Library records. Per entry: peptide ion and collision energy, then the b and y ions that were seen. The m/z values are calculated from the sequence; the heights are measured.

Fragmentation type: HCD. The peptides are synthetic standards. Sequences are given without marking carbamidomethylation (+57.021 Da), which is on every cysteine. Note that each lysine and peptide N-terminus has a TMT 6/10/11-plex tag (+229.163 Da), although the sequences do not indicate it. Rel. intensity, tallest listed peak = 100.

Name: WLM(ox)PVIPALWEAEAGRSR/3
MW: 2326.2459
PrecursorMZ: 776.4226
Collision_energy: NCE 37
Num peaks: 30
175.119 25 y1
262.151 14 y2
273.659 43 y5++
338.180 6 y6++
373.699 45 y7++
416.250 75 b1
418.252 4 y3
438.220 5 y8++
475.274 7 y4
529.334 73 b2
531.260 23 y9++
546.311 20 y5
587.802 15 y10++
623.320 5 y11++
671.847 80 y12++
675.353 14 y6
676.369 100 b3
728.389 22 y13++
746.390 23 y7
777.923 3 y14++
826.449 58 y15++
872.490 29 b5
875.433 19 y8
899.967 4 y16++
956.509 4 y17++
985.574 22 b6
1061.512 17 y9
1153.664 5 b8
1174.596 5 y10
1342.686 30 y12

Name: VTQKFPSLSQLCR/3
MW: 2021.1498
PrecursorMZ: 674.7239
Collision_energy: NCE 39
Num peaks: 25
175.119 63 y1
329.239 58 b1
335.150 13 y2
430.286 21 b2
448.234 10 y3
458.305 79 b4++
531.839 100 b5++
558.345 24 b3
576.292 8 y4
623.882 40 b7++
663.324 18 y5
680.424 32 b8++
723.940 33 b9++
732.913 16 y10++
776.408 12 y6
787.969 40 b10++
796.943 11 y11++
844.511 11 b11++
847.466 58 y12++
863.440 15 y7
915.603 6 b4
924.526 28 b12++
960.493 99 y8
1062.671 3 b5
1107.562 24 y9

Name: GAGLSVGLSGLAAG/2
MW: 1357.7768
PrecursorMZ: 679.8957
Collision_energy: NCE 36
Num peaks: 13
147.076 5 y2
218.114 6 y3
358.229 4 b2
415.250 4 b3
528.334 23 b4
615.366 40 b5
714.435 40 b6
771.456 100 b7
884.540 20 b8
971.572 16 b9
1001.563 4 y12
1028.594 56 b10
1141.678 3 b11

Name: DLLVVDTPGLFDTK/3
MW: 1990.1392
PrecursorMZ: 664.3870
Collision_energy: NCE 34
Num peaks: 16
345.197 4 b1
376.276 33 y1
458.281 19 b2
477.323 66 y2
503.792 45 y7++
571.365 56 b3
592.350 72 y3
670.434 100 b4
739.419 90 y4
769.502 52 b5
852.503 15 y5
884.529 87 b6
909.524 30 y6
985.577 47 b7
1006.577 42 y7
1139.651 18 b9

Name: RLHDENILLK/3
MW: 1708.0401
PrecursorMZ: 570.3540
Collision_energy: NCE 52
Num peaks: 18
193.639 18 b1++
250.181 3 b2++
318.711 24 b3++
358.268 1 y4++
376.224 100 b4++
376.276 83 y1
386.271 31 b1
440.746 30 b5++
489.360 48 y2
497.767 44 b6++
499.355 11 b2
554.309 1 b7++
602.444 16 y3
636.414 5 b3
715.528 1 y4
751.441 15 b4
880.484 5 b5
994.527 10 b6

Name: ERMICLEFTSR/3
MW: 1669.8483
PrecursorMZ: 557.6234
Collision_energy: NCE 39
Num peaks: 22
175.119 71 y1
258.161 40 b2++
262.151 13 y2
323.681 11 b3++
359.213 9 b1
363.199 18 y3
380.223 9 b4++
460.238 31 b5++
510.267 67 y4
516.780 20 b6++
581.302 100 b7++
639.310 53 y5
646.354 4 b3
654.836 33 b8++
656.829 9 y10++
705.360 16 b9++
748.876 13 b10++
752.394 36 y6
912.424 33 y7
1025.508 9 y8
1156.549 7 y9
1161.596 7 b7

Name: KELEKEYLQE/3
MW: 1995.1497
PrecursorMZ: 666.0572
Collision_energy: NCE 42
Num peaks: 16
148.060 22 y1
276.119 15 y2
294.218 20 b1++
358.739 100 b2++
415.281 28 b3++
479.802 53 b4++
587.428 32 b1
658.431 22 b5++
716.471 32 b2
722.953 57 b6++
804.484 33 b7++
829.555 13 b3
958.597 32 b4
1038.567 8 y6
1167.609 5 y7
1280.694 5 y8